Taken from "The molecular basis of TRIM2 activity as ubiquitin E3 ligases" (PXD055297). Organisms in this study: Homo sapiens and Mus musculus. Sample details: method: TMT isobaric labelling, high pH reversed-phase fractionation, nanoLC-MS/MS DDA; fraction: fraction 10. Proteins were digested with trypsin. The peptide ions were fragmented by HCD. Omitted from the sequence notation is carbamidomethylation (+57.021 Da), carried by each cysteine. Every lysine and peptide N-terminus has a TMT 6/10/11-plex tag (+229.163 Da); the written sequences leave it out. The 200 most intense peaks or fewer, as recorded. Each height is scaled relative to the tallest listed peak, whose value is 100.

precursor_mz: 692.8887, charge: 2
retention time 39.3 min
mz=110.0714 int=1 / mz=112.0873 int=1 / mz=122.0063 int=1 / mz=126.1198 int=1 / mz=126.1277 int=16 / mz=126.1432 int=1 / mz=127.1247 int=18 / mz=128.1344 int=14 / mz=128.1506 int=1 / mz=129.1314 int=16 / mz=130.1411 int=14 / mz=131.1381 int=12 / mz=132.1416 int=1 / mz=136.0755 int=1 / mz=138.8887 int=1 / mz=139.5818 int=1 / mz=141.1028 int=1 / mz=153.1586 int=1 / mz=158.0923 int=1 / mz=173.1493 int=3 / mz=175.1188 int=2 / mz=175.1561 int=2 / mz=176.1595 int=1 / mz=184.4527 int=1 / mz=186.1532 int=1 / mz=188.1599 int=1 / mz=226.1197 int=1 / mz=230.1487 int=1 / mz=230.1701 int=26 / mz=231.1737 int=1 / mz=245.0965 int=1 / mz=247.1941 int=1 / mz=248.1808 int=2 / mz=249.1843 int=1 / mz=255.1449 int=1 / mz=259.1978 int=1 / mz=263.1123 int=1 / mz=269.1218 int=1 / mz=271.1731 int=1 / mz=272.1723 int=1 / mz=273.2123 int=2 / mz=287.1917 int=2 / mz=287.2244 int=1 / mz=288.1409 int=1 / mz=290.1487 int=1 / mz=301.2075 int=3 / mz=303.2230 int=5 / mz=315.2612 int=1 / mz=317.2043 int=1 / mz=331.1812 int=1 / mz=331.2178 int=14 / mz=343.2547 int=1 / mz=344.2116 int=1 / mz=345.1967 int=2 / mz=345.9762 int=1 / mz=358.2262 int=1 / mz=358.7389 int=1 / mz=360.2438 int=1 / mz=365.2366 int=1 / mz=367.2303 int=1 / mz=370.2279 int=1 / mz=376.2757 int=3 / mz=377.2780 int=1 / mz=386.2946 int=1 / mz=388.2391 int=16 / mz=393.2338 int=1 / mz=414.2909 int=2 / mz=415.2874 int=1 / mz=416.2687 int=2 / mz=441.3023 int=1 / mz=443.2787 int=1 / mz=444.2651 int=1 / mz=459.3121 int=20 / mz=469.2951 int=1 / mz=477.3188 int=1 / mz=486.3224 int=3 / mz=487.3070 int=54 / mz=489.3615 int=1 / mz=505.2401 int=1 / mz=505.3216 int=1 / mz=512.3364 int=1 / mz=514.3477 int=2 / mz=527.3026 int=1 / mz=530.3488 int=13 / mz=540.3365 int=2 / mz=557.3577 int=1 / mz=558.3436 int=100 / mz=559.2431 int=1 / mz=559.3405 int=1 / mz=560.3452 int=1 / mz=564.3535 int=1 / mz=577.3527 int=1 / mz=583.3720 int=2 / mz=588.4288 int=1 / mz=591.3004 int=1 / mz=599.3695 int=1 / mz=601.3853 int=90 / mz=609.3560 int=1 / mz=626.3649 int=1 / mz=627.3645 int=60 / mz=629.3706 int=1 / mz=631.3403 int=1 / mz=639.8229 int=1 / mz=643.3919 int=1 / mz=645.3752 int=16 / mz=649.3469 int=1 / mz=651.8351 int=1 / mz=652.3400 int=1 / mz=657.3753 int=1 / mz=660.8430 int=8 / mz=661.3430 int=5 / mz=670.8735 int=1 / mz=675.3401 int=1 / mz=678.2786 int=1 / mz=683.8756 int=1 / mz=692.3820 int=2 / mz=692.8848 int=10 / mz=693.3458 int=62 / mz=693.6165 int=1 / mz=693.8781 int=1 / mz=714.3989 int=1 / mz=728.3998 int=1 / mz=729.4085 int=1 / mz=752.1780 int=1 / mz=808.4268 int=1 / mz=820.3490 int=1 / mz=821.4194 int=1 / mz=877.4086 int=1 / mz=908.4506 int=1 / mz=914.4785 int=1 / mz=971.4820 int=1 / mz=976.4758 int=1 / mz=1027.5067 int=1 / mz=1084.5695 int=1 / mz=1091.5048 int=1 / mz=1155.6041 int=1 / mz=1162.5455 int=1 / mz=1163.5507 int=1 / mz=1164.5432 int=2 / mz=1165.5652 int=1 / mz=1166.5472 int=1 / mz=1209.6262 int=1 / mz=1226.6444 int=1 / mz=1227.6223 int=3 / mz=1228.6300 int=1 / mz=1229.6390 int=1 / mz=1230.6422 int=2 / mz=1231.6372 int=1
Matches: none found
Neutral mass: 1383.763 Da